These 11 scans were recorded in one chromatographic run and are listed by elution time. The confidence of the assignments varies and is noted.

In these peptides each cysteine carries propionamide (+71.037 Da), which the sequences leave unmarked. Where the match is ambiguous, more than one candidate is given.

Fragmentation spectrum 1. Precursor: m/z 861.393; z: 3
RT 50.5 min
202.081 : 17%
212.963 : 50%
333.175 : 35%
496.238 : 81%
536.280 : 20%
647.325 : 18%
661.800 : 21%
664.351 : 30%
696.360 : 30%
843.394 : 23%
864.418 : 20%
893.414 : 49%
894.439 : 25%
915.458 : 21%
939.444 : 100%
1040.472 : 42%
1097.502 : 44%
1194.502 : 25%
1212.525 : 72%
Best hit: KFM(+15.99)IQGGDFSNQN(+0.98)GTGGESIYGEK at M+1
Confidence in the match: 85%
Cleavages seen: 10 of 23
Ion assignments:
333.18	y3 +GEK
496.24	y4 +Y
696.36	y6 +SI
939.44	y9 +GGE
1097.50	y11 +GT
1212.53	y12 +N(+0.98)
536.28	b4
664.35	b5 +Q
893.41	b8 +GGD
1040.47	b9 +F
864.42	y8-H2O
1194.50	y12-H2O
661.80	y13-H2O++
647.33	b5-NH3
202.08	internal SN

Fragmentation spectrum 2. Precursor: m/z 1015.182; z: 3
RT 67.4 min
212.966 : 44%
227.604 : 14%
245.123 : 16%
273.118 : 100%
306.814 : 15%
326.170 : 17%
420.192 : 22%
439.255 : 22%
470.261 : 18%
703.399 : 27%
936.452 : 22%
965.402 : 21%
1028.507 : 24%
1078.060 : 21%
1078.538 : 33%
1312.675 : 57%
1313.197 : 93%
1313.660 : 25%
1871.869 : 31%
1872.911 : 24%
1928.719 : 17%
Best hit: NSAFPTGTIVLAPSGWTTHSISN(+0.98)GEKLEK
Confidence in the match: 55%
Ion assignments:
703.40	y6
936.45	y17++
1028.51	y19++ +LA
1078.06	y20++ +V
1312.68	y25++
273.12	b3 +NSA
420.19	b4 +F
245.12	a3
470.26	internal PTGTI

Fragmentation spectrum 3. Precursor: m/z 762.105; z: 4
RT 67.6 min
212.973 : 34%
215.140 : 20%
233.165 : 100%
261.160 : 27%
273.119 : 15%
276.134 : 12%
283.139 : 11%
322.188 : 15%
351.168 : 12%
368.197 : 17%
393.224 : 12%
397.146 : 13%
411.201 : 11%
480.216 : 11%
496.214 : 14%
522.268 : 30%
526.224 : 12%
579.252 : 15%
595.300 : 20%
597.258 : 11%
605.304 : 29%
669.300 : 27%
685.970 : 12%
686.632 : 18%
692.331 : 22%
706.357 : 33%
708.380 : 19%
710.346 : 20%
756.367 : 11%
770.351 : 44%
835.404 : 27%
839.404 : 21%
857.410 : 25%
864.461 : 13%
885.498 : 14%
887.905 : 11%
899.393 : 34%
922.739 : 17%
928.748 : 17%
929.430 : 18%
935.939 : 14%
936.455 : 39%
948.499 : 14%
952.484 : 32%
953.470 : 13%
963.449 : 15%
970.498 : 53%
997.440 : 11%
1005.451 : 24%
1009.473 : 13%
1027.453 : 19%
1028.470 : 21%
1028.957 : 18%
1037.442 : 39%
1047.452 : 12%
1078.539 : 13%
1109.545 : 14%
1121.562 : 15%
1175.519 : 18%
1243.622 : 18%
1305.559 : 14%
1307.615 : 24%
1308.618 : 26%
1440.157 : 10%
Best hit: FLSN(+0.98)GHVTIPGQQDKDMFQETM(+15.99)EAFR at M+2
Confidence in the match: 90%
Cleavages seen: 12 of 25 | Protein: Myosin-9 (MYH9, F1MQ37) | Species: Bos taurus
Ion assignments:
322.19	y2 +FR
393.22	y3 +A
522.27	y4 +E
669.30	y5 +M(+15.99)
770.35	y6 +T
899.39	y7 +E
1027.45	y8 +Q
1305.56	y10 +MF
261.16	b2 +FL
756.37	b7
857.41	b8 +T
970.50	b9 +I
605.30	y5-CH4SO
963.45	y8-CH4SO
579.25	y9-NH3++
1440.16	y25-NH3++
839.40	b8-H2O
952.48	b9-H2O
953.47	b9-NH3
233.17	a2
215.14	internal TI
276.13	internal FQ
283.14	internal PGQ
397.15	internal SN(+0.98)GH
411.20	internal PGQQ
526.22	internal PGQQD

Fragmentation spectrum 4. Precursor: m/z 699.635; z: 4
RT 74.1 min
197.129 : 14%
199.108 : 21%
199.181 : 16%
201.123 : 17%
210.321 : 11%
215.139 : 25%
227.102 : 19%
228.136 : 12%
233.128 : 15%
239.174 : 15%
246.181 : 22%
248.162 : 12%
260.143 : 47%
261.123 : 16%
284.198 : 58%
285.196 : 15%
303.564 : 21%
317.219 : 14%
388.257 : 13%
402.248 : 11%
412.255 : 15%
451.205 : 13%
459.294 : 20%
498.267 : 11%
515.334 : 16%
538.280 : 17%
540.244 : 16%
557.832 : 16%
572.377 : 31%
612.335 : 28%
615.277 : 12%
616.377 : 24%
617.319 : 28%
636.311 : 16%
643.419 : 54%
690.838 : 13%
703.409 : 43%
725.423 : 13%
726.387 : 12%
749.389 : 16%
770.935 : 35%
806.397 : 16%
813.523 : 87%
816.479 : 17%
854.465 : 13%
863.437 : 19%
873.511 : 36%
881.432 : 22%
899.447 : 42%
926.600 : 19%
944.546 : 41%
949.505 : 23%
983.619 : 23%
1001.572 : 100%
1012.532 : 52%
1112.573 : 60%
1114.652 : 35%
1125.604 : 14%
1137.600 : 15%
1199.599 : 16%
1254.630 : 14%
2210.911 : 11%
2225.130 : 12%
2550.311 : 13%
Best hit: EGTIKPGDTIIEPTSGNTGIGLALAAAVK at M+1
Confidence in the match: 90%
Cleavages seen: 13 of 28 | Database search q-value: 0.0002 | Protein: Cystathionine beta-synthase (CBS, A0A3Q1LSY7) | Species: Bos taurus
Ion assignments:
246.18	y2 +VK
317.22	y3 +A
388.26	y4 +A
459.29	y5 +A
572.38	y6 +L
643.42	y7 +A
813.52	y9 +GL
926.60	y10 +I
983.62	y11 +G
770.94	y17++
899.45	b9
1012.53	b10 +I
1125.60	b11 +I
881.43	b9-H2O
228.14	internal GIG
284.20	internal IGL

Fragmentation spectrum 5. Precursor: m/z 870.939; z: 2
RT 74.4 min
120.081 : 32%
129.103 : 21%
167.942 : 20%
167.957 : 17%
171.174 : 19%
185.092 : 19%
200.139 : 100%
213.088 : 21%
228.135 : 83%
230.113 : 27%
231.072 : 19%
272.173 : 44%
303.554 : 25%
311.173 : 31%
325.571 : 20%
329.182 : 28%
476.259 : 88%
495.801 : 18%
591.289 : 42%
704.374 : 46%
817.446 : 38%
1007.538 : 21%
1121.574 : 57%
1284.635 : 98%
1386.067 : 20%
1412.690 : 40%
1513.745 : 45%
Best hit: NLTQYNW(+3.99)LLDGFPR
Confidence in the match: 90%
Cleavages seen: 10 of 13 | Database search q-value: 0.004 | Protein: GTP:AMP phosphotransferase AK3, mitochondrial (AK3, P08760) | Species: Bos taurus
Ion assignments:
272.17	y2 +PR
476.26	y4 +GF
591.29	y5 +D
704.37	y6 +L
817.45	y7 +L
1007.54	y8 +W(+3.99)
1121.57	y9 +N
1284.64	y10 +Y
1412.69	y11 +Q
1513.75	y12 +T
228.14	b2 +NL
329.18	b3 +T
311.17	b3-H2O
200.14	a2
230.11	internal TQ
120.08	immonium F

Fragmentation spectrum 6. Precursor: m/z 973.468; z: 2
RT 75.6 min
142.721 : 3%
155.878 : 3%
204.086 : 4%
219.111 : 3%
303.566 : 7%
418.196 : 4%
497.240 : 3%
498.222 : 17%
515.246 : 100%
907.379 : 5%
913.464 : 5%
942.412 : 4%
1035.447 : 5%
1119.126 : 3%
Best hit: FAMELEGEQPLSVPPSTN
Confidence in the match: 90%
Cleavages seen: 5 of 17 | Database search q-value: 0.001 | Protein: Delta-1-pyrroline-5-carboxylate dehydrogenase, mitochondrial (ALDH4A1, A7YWE4) | Species: Bos taurus
Ion assignments:
418.20	y4
515.25	y5 +P
219.11	b2 +FA
907.38	b8
1035.45	b9 +Q
497.24	y5-H2O
498.22	y5-NH3

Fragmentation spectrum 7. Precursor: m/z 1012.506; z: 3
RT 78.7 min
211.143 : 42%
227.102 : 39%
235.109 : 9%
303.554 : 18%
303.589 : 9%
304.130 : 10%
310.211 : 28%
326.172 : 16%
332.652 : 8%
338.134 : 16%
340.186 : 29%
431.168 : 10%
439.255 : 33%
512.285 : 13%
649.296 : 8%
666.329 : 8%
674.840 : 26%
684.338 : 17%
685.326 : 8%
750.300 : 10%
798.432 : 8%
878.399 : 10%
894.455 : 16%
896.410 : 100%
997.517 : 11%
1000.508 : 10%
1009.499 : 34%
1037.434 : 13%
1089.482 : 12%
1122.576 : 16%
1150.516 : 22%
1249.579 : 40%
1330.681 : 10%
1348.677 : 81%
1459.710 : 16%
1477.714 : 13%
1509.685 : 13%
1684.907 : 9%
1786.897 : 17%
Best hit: YASICQQN(+0.98)GIVPIVEPEILPDGDHDLK
Confidence in the match: 70%
Other possibilities: YASICQQ(+0.98)NGIVPIVEPEILPDGDHDLK (10%); YASICQ(+0.98)QNGIVPIVEPEILPDGDHDLK (10%)
Ion assignments under the best match:
512.29	y4
684.34	y6 +GD
896.41	y8 +PD
1009.50	y9 +L
1122.58	y10 +I
1348.68	y12 +PE
674.84	y12++
1477.71	y13 +E
1786.90	y16 +PIV
235.11	b2 +YA
1037.43	b9
1150.52	b10 +I
1249.58	b11 +V
1459.71	b13 +PI
666.33	y6-H2O
878.40	y8-H2O
1330.68	y12-H2O
304.13	b3-H2O
211.14	internal PI
227.10	internal EP
310.21	internal IVP
326.17	internal VEP
340.19	internal PEI
431.17	internal CQQ
439.26	internal PIVE

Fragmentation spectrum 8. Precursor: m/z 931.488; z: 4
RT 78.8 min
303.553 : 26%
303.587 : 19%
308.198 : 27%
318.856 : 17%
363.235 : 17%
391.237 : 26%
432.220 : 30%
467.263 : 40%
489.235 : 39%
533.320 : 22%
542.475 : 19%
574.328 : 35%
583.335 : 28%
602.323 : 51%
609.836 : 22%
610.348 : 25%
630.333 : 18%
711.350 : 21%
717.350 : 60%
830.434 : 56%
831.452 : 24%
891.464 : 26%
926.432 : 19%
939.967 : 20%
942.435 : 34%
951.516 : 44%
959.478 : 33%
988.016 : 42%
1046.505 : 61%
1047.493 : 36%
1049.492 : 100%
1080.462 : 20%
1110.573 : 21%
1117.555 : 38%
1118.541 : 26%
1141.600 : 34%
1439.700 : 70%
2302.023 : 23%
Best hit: SPPVQEAGPGEPPPVPPLPPPPPSALTASELDLGEQR at M+2
Confidence in the match: 90%
Cleavages seen: 11 of 36 | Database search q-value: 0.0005 | Protein: Centromere protein V (CENPV, G3N1U1) | Species: Bos taurus
Ion assignments:
432.22	y3 +EQR
489.24	y4 +G
602.32	y5 +L
717.35	y6 +D
830.43	y7 +L
959.48	y8 +E
1046.51	y9 +S
1117.56	y10 +A
988.02	y19++
1141.60	y22++ +PPL
1049.49	b11
1439.70	b15
942.44	y8-NH3
308.20	internal PPL

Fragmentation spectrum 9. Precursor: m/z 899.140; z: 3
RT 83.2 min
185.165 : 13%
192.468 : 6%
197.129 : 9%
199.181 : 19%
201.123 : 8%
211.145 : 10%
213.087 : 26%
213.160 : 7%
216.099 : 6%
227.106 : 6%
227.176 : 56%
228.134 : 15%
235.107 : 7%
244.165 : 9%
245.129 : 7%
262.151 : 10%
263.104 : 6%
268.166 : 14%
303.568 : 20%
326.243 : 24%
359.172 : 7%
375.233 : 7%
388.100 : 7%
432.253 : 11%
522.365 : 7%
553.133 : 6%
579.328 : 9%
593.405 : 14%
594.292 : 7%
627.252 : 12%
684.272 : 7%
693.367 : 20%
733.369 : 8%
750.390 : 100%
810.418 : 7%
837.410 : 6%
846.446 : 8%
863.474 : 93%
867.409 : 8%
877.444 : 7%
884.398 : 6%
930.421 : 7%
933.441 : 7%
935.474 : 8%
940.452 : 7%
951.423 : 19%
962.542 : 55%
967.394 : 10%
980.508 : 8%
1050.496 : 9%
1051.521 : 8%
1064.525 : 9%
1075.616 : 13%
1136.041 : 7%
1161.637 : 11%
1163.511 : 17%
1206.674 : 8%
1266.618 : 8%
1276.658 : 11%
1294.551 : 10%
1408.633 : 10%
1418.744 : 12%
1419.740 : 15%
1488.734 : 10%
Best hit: IIVPVAGPGGWNDPDMLVIGNFGLSR at M+1
Confidence in the match: 99%
Cleavages seen: 16 of 25 | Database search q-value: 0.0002 | Protein: Alpha-galactosidase (GLA, E1B725) | Species: Bos taurus
Ion assignments:
262.15	y2 +SR
375.23	y3 +L
432.25	y4 +G
579.33	y5 +F
693.37	y6 +N
750.39	y7 +G
863.47	y8 +I
962.54	y9 +V
1075.62	y10 +L
1206.67	y11 +M
1418.74	y13 +PD
1051.52	y20++
227.18	b2 +II
326.24	b3 +V
522.37	b5 +PV
593.41	b6 +A
1161.64	b12
1276.66	b13 +D
1488.73	b15 +PD
733.37	y7-NH3
846.45	y8-NH3
199.18	a2
185.17	internal IV-CO
197.13	internal VP
201.12	internal LS
213.09	internal DP
213.16	internal IV
228.13	internal VAG
245.13	internal ML
268.17	internal PVA
627.25	internal PGGWND
1419.74	y13 isotope

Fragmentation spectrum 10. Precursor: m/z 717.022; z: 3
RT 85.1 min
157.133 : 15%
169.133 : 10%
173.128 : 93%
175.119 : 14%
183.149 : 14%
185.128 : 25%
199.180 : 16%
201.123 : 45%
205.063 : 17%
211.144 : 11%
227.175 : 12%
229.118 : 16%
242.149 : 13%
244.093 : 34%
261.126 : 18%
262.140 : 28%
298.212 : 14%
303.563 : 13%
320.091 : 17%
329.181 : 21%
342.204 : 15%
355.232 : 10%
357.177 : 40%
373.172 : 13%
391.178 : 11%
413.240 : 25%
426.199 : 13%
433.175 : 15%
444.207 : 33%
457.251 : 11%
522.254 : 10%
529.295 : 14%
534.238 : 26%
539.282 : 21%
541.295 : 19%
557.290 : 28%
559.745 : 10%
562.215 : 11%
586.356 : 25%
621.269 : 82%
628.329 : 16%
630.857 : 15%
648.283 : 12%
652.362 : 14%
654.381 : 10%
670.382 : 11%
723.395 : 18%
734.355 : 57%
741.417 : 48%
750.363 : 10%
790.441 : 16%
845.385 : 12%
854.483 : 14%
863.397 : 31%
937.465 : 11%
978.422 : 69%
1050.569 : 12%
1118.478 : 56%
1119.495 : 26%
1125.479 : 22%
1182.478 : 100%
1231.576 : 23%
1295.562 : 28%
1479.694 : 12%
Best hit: SLQDIIAILGM(+15.99)DELSE(+14.02)EDK
Confidence in the match: 90%
Cleavages seen: 15 of 18 | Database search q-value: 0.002
Ion assignments:
262.14	y2 +DK
391.18	y3 +E
534.24	y4 +E(+14.02)
621.27	y5 +S
734.36	y6 +L
863.40	y7 +E
978.42	y8 +D
1182.48	y10 +GM(+15.99)
1295.56	y11 +L
648.28	y11++
1479.69	y13 +AI
201.12	b2 +SL
329.18	b3 +Q
444.21	b4 +D
557.29	b5 +I
670.38	b6 +I
741.42	b7 +A
373.17	y3-H2O
845.39	y7-H2O
1118.48	y10-CH4SO
426.20	b4-H2O
539.28	b5-H2O
652.36	b6-H2O
723.40	b7-H2O
173.13	a2
529.30	a5
157.13	internal IA-CO
185.13	internal IA
199.18	internal II-CO
205.06	internal GM(+15.99)
227.18	internal II
229.12	internal DI
242.15	internal LQ
244.09	internal QD
298.21	internal IIA
320.09	internal GM(+15.99)D
355.23	internal AILG
357.18	internal LQD
413.24	internal DIIA
433.18	internal LGM(+15.99)D

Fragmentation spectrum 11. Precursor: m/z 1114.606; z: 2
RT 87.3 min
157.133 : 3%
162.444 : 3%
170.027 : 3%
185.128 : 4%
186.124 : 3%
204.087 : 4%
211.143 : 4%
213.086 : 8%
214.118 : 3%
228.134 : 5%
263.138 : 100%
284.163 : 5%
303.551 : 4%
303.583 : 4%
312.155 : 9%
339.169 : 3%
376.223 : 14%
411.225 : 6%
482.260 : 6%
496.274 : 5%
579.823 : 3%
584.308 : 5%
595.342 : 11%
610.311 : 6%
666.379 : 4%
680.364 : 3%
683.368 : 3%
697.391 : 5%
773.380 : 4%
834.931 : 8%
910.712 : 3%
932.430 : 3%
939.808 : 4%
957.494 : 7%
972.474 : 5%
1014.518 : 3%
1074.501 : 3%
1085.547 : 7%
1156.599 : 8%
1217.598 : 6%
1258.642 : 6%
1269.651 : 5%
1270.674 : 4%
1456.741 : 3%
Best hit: ALPDVVAQYQALGAELNVLPF
Confidence in the match: 90%
Cleavages seen: 9 of 20 | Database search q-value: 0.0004 | Protein: 10-formyltetrahydrofolate dehydrogenase (ALDH1L1, E1BMG9) | Species: Bos taurus
Ion assignments:
263.14	y2 +PF
376.22	y3 +L
185.13	b2 +AL
496.27	b5 +PDV
595.34	b6 +V
666.38	b7 +A
957.49	b9 +QY
1085.55	b10 +Q
1156.60	b11 +A
157.13	a2
186.12	internal NV-CO
211.14	internal LP
213.09	internal PD
214.12	internal NV
228.13	internal LN
312.16	internal PDV
411.23	internal PDVV
482.26	internal PDVVA

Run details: Species of origin: Bos taurus. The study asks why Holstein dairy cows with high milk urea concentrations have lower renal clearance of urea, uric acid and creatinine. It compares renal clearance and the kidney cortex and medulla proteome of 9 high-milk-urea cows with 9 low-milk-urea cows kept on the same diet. Sample conditions: strain: German Holstein; material: kidney cortex and medulla; medium: total mixed ration, 15% crude protein. The peptides result from digestion with trypsin. These spectra were measured on Q Exactive HF.